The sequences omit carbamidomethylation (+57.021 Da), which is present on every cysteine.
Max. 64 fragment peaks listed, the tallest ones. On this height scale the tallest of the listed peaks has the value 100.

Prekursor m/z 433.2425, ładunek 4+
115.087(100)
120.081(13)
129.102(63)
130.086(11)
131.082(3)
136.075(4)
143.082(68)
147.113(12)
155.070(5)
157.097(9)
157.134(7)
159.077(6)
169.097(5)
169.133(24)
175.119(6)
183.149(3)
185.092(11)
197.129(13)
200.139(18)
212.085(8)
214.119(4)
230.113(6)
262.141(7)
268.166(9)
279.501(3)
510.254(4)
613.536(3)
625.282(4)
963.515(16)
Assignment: AAAASPVAKPLKDTFN[Deamidated]K, fairly high
Modified residues: deamidation on N16 | Calculated mass: 1728.9410 Da | Precursor mass error: -0.1 ppm | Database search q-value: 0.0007 | Taxon: Cupriavidus necator | Precursor neutral mass: 1728.941 Da
Peak labels: 115.09 [a2]; 120.08 [Imm-F]; 129.10 [y1-H2O]; 130.09 [y1-NH3]; 131.08 [int AS-CO]; 143.08 [b2]; 147.11 [y1]; 157.10 [int SP-CO]; 159.08 [int AS]; 169.13 [int PV-CO]; 185.09 [int SP]; 197.13 [int PV]; 200.14 [int AK]; 214.12 [b3]; 230.11 [int AAS]; 262.14 [y2]; 268.17 [int PVA]; 510.25 [y4]; 625.28 [y5]; 963.52 [y8]

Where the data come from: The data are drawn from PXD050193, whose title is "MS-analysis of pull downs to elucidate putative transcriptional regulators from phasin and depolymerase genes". This sample is of Cupriavidus necator H16 origin. The sample: strain: Re2058/pCB113 (derived from H16); material: promoter pull-down eluate from crude protein extract; medium: mineral salts medium with canola oil and urea; treatment: promoter DNA pull-down. Enzyme used for proteolysis: trypsin. Instrument used: Q Exactive HF. The software merged each recognised isotope cluster into one peak at charge 1.